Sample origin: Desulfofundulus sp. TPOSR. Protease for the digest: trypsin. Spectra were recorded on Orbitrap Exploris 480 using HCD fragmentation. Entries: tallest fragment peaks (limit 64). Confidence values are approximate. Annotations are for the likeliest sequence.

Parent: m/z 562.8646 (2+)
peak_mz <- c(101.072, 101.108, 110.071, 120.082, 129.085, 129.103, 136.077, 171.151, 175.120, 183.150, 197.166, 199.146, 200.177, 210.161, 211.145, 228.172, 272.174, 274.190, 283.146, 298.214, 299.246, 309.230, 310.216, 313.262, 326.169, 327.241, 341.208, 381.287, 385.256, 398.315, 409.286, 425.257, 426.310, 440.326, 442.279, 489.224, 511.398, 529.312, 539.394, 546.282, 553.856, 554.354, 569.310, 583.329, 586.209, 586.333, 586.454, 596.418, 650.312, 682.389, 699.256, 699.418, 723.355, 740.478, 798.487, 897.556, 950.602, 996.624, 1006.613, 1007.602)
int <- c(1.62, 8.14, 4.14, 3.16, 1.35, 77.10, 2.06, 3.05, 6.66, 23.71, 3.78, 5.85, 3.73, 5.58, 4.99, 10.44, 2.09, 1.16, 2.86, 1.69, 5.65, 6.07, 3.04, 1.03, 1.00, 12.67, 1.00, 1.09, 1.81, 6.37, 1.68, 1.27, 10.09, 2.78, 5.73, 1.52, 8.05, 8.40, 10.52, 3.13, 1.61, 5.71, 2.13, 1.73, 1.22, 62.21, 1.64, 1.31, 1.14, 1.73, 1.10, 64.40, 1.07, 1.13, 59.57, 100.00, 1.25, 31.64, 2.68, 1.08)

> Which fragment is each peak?
897.556 is y9, 699.418 is y7, 586.333 is y6, 798.487 is y8, 996.624 is y10, 327.241 is b3, 539.394 is b5, 228.172 is b2, 426.310 is b4, 529.312 is y5, 101.108 is a1, 511.398 is a5, 175.120 is y1, 398.315 is a4, 309.230 is b3-18, 199.146 is int. VV, 442.279 is y4, 554.354 is prec-17^2+, 299.246 is a3, 210.161 is b2-18, 211.145 is b2-17, 200.177 is a2, 171.151 is int. VV-28, 310.216 is b3-17, 569.310 is y6-17, 385.256 is y3, 682.389 is y7-17, 298.214 is int. VVV, 409.286 is b4-17, 553.856 is prec-18^2+, 596.418 is b6, 425.257 is y4-17, 950.602 is b10, 341.208 is y7-18^2+

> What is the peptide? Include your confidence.
KVVVLGSGPIR - confident

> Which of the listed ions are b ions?
b2, b3, b4, b5, b6 and b10.

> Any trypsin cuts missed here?
The enzyme failed to cut after K1, giving a count of 1.